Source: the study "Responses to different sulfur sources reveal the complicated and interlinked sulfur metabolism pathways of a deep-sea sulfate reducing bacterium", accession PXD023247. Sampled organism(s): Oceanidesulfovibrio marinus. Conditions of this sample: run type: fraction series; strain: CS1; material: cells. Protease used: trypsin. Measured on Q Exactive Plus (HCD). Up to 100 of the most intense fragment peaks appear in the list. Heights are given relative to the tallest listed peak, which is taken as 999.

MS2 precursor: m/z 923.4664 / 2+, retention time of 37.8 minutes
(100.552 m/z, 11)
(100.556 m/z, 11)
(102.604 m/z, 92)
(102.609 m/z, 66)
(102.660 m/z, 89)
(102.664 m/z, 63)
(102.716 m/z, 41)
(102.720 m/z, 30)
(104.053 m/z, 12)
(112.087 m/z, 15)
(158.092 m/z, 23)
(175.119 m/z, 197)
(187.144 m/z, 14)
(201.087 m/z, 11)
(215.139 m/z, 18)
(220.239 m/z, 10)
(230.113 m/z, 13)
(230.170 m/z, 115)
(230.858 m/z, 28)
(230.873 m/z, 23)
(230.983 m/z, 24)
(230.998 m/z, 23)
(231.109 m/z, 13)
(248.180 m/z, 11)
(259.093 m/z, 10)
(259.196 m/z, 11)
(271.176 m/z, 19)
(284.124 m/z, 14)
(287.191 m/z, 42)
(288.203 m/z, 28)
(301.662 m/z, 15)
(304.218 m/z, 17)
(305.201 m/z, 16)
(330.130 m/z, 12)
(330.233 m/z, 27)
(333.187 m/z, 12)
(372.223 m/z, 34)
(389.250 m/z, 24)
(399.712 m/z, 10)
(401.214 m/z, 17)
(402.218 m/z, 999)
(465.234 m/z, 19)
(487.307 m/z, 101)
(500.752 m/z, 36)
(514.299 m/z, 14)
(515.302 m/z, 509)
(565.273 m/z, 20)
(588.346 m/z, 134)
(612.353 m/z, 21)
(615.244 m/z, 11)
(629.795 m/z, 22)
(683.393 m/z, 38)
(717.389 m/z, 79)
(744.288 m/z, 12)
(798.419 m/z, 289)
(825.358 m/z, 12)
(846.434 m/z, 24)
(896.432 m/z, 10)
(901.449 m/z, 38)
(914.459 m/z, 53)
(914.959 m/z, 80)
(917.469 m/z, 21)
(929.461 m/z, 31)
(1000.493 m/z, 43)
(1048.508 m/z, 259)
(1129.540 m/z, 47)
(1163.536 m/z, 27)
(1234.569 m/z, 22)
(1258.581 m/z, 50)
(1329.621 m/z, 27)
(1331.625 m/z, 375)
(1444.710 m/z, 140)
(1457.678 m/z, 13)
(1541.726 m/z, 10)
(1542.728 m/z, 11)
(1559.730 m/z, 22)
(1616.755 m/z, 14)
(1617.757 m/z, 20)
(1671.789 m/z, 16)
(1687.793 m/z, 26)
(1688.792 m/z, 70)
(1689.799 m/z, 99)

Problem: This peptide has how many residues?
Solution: Residues: 15.

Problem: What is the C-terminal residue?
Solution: The residue is arginine (R).

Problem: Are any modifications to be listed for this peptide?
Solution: Yes, record a TMT 6/10/11-plex tag on the N-terminus.

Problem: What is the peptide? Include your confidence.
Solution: [+229.1629]-GDIPADMAEEAQTLR (near certain, 99%)

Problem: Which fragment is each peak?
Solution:
104.053  immonium M
112.087  immonium R-NH3
158.092  y_1-NH3
175.119  y_1
187.144  int TL-CO
201.087  int AE
215.139  int TL
230.113  int QT
230.170  cleaved tag
259.093  int EE
259.196  a_1
271.176  y_2-NH3
284.124  int PAD
287.191  b_1
288.203  y_2
330.130  int AEE
372.223  y_3-NH3
389.250  y_3
402.218  b_2
487.307  a_3
515.302  b_3
588.346  y_5
612.353  b_4
615.244  int PADMAE
683.393  b_5
717.389  y_6
798.419  b_6
846.434  y_7
914.459  precursor-H2O++
914.959  precursor-NH3++
917.469  y_8
929.461  b_7
1000.493  b_8
1048.508  y_9
1129.540  b_9
1163.536  y_10
1234.569  y_11
1258.581  b_10
1329.621  b_11
1331.625  y_12
1444.710  y_13
1457.678  b_12
1559.730  y_14

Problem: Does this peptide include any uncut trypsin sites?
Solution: Zero.

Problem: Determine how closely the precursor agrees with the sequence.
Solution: Calc. m/z 923.4643, error +2.2 ppm.

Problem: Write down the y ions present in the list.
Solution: y1, y2, y3, y5, y6, y7, y8, y9, y10, y11, y12, y13 and y14.